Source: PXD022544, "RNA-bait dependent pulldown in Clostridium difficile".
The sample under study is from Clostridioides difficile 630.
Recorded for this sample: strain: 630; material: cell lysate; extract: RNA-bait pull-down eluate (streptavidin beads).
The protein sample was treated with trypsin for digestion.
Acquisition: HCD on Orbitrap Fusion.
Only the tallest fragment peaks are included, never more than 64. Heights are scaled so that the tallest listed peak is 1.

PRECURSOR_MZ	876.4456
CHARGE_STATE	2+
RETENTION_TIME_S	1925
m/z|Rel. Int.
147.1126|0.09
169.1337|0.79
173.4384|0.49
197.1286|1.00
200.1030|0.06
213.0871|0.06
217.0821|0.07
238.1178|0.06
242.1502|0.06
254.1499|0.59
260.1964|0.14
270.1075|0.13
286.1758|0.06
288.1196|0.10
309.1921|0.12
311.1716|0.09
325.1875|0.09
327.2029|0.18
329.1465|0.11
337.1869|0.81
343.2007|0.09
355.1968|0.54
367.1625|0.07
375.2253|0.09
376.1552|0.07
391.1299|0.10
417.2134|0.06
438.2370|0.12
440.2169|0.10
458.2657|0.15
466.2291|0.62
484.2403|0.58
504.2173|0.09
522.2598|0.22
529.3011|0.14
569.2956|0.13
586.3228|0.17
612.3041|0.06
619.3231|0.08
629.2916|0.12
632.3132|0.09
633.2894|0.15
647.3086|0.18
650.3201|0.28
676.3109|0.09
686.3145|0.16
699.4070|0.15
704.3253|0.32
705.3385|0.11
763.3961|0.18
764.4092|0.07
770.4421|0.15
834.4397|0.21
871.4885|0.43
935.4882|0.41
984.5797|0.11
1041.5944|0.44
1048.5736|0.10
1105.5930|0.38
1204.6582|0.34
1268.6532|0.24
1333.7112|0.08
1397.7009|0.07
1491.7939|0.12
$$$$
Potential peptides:
1. (+26.02)-VAGTEYGITAIQM(+15.99)DIK, probability 0.90
Calculated monoisotopic mass: 1750.8811 Da | Mass error: -2.6 ppm | Explained intensity: 81% | Bond coverage: 14 of 15 | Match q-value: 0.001 | From protein: Polyribonucleotide nucleotidyltransferase (pnp, Q18BI4) | Position in protein: 497-512 | Taxon: Clostridioides difficile | Order not shown by the fragments: V1-A2
Marked peaks: b2 (197.1286), b4-H2O (337.1869), a2 (169.1337), b5-H2O (466.2291), b3 (254.1499), b5 (484.2403), b4 (355.1968), y10-CH4SO (1041.5944), y8-CH4SO (871.4885), y8 (935.4882), y10 (1105.5930), y11-CH4SO (1204.6582), b7 (704.3253), y5 (650.3201), y11 (1268.6532), y4 (522.2598), y7 (834.4397), y6 (763.3961), b6 (647.3086), a4 (327.2029), y5-CH4SO (586.3228), b7-H2O (686.3145), y6-CH4SO (699.4070), y7-CH4SO (770.4421), y5-NH3 (633.2894), y2 (260.1964), int GTE-H2O (270.1075), b6-H2O (629.2916), y9-CH4SO (984.5797), int GTE (288.1196), y9 (1048.5736), int QM(+15.99)D (391.1299), y5-H2O (632.3132), int GITA (343.2007), y3 (375.2253), y1 (147.1126), int M(+15.99)DI (376.1552), y12 (1397.7009), int ITA (286.1758), int IQ (242.1502)